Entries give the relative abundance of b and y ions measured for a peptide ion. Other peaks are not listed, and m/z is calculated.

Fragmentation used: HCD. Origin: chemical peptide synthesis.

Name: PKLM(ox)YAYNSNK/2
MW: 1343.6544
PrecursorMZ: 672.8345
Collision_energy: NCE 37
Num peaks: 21
147.1128 37 y1
226.1550 100 b2
261.1557 37 y2
313.1506 18 y5^2+
339.2391 58 b3
348.1878 43 y3
442.2227 3 b7^2+
462.2307 48 y4
486.2745 16 b4
542.7603 3 b9^2+
624.3081 14 y10^2+
625.2940 41 y5
649.3378 9 b5
696.3311 37 y6
720.3749 18 b6
859.3945 40 y7
883.4382 11 b7
997.4811 7 b8
1006.4299 10 y8
1084.5132 4 b9
1119.5139 16 y9

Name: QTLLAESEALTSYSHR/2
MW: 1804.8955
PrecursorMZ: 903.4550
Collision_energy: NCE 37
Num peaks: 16
175.1190 100 y1
230.1135 68 b2
343.1976 33 b3
399.2099 24 y3
562.2732 18 y4
649.3052 25 y5
750.3529 24 y6
863.4370 36 y7
934.4741 45 y8
1063.5167 25 y9
1150.5487 96 y10
1157.6049 16 b11
1279.5913 77 y11
1350.6284 90 y12
1463.7125 53 y13
1576.7965 15 y14

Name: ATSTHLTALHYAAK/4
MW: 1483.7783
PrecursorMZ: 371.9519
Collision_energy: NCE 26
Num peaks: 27
145.0972 59 y3^2+
147.1128 55 y1
173.0921 44 b2
218.1499 33 y2
289.1870 37 y3
295.1583 74 y5^2+
351.7003 12 y6^2+
375.5452 72 y10^3+
387.2189 16 y7^2+
409.2278 49 y11^3+
437.7427 57 y8^2+
438.2385 89 y12^3+
452.2504 100 y4
471.9210 38 y13^3+
494.2847 50 y9^2+
562.8142 43 y10^2+
589.3093 58 y5
598.8066 19 b11^2+
611.3148 20 b6
613.3380 14 y11^2+
634.3251 16 b12^2+
656.8541 10 y12^2+
702.3933 18 y6
712.3624 14 b7
773.4304 27 y7
874.4781 39 y8
987.5622 17 y9

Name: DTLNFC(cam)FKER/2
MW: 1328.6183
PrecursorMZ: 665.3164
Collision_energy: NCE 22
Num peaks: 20
175.1190 18 y1
217.0819 24 b2
304.1616 19 y2
330.1660 11 b3
432.2565 8 y3
443.7156 4 y6^2+
444.2089 19 b4
500.7371 37 y7^2+
557.2791 72 y8^2+
579.3250 12 y4
591.2773 13 b5
607.8030 100 y9^2+
739.3556 37 y5
751.3079 3 b6
886.4240 33 y6
898.3763 2 b7
1000.4669 32 y7
1026.4713 2 b8
1113.5510 7 y8
1155.5139 8 b9

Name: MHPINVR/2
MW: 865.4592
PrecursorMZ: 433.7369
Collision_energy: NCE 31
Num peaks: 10
175.1190 4 y1
269.1067 50 b2
274.1874 1 y2
299.6872 3 y5^2+
366.1594 1 b3
368.2166 6 y6^2+
388.2303 2 y3
501.3144 2 y4
598.3671 100 y5
735.4260 3 y6

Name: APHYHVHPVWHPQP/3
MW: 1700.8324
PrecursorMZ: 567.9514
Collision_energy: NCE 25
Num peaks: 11
116.0706 11 y1
169.0972 17 b2
341.1819 65 y3
421.7065 45 b7^2+
430.7243 52 y7^2+
681.3362 100 b11^2+
698.8491 14 y11^2+
767.3785 14 y12^2+
793.8918 19 b13^2+
842.4056 20 b7
860.4413 83 y7